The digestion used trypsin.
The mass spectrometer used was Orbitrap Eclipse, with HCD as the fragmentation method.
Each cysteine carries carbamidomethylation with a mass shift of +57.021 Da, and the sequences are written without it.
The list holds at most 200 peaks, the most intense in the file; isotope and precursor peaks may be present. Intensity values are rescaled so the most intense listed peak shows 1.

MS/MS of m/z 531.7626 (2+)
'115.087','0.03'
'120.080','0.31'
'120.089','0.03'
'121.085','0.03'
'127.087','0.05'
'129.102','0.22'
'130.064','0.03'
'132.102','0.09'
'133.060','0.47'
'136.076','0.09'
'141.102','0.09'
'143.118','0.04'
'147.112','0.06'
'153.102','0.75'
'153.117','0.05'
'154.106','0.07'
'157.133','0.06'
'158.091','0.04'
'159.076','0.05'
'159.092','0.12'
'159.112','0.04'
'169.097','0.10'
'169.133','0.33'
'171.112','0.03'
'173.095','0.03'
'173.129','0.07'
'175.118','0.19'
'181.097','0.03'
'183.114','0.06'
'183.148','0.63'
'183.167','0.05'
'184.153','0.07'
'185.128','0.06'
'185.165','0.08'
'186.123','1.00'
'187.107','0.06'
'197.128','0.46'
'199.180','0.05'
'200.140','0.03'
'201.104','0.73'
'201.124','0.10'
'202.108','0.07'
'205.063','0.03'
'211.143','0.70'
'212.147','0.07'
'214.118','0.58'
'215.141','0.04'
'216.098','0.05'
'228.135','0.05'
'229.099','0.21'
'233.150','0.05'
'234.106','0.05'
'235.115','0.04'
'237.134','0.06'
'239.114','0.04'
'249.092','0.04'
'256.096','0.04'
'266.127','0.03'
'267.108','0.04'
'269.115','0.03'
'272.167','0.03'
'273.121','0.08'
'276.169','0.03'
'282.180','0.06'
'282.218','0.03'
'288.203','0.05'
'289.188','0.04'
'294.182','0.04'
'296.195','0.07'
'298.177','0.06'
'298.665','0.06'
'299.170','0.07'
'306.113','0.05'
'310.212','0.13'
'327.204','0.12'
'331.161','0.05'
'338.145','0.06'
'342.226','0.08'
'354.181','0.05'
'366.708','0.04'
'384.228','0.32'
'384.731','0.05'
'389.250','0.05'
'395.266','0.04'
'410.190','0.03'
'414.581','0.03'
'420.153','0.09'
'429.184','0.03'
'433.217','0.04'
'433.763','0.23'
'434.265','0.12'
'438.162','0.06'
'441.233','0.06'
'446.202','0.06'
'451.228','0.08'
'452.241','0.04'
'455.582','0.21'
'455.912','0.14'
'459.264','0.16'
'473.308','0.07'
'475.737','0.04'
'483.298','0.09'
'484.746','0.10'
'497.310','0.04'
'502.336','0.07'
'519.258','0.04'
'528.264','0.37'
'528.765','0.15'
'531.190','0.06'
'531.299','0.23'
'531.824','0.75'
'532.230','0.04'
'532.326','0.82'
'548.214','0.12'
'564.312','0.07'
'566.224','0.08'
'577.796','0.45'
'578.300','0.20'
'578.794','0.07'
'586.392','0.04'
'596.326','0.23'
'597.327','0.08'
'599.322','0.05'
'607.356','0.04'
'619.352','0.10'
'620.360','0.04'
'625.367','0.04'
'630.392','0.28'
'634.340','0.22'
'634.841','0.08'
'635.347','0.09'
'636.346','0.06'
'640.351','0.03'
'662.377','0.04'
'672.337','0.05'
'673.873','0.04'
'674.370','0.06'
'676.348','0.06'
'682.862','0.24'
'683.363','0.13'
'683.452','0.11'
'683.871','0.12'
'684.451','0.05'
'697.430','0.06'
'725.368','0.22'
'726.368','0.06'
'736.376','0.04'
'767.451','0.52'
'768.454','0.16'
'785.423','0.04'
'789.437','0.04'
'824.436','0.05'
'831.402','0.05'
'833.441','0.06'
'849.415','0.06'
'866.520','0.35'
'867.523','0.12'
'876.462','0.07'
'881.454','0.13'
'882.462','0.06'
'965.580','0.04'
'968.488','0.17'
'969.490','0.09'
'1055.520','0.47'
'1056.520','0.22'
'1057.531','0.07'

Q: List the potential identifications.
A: NVIGLQM(+15.99)GTN, probability 99%

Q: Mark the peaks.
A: 133.060 -> y1, 186.123 -> a2, 214.118 -> b2, 216.098 -> y2-H2O, 234.106 -> y2, 273.121 -> y3-H2O, 327.204 -> b3, 384.228 -> b4, 420.153 -> y4-H2O, 438.162 -> y4, 497.310 -> b5, 548.214 -> y5-H2O, 566.224 -> y5, 607.356 -> b6-H2O, 625.367 -> b6, 831.402 -> y8-H2O, 849.415 -> y8

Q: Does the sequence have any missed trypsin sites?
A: No missed sites.